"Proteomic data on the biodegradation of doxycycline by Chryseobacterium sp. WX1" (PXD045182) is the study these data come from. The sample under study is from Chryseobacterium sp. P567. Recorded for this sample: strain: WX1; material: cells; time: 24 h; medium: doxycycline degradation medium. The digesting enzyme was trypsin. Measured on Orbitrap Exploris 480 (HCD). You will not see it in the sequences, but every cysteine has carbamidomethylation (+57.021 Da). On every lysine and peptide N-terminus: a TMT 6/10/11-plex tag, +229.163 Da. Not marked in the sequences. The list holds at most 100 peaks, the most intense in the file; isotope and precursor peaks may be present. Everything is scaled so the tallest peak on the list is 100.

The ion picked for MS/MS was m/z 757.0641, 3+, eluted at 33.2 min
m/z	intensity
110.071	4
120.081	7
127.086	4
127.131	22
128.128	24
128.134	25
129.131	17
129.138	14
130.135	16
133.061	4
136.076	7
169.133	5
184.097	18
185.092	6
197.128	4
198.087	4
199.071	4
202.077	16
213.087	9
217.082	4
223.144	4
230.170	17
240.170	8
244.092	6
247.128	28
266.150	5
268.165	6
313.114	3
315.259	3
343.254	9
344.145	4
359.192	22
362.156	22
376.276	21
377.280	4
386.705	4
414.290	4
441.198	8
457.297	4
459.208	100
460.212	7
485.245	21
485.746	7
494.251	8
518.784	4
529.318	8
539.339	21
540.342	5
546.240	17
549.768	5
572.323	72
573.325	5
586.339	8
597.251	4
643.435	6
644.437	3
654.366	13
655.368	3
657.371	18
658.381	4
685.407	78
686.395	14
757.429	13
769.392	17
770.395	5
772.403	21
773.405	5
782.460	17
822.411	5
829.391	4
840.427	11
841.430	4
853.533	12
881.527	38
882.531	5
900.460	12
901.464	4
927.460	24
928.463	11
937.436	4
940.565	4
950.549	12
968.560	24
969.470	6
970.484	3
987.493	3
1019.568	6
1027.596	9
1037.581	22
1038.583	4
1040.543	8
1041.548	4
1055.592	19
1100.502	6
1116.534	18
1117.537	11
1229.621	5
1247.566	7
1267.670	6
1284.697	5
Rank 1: IADGADQSELLSADDYK (fairly high)
PTMs: only the fixed ones; Molecular formula: C92[13C]8H159N21[15N]2O36; Calculated monoisotopic mass: 2268.1527 Da; Precursor error: +7.8 ppm; Protein: Glycine cleavage system H protein (gcvH, A0A411DSQ6); Precursor neutral mass: 2268.170 Da
Peak labels: 128.13 = reporter; 927.46 = y6; 128.13 = reporter; 127.13 = reporter; 539.34 = y2; 376.28 = y1; 772.40 = b6; 1116.53 = b9; 657.37 = b5; 129.13 = reporter; 230.17 = tag ion; 769.39 = y4; 130.14 = reporter; 129.14 = reporter; 654.37 = y3; 900.46 = b7; 840.43 = y5; 1117.54 = b9 13C; 928.46 = y6 13C; 343.25 = b1; 1040.54 = y7; 529.32 = b3; 586.34 = b4; 136.08 = Y immonium; 244.09 = internal-ADG; 1229.62 = b10; 770.40 = y4 13C; 540.34 = y2 13C; 773.41 = b6 13C; 822.41 = y5-H2O; 901.46 = b7 13C; 377.28 = y1 13C; 841.43 = y5 13C; 414.29 = b2; 1041.55 = y7 13C; 987.49 = b8; 315.26 = a1; 655.37 = y3 13C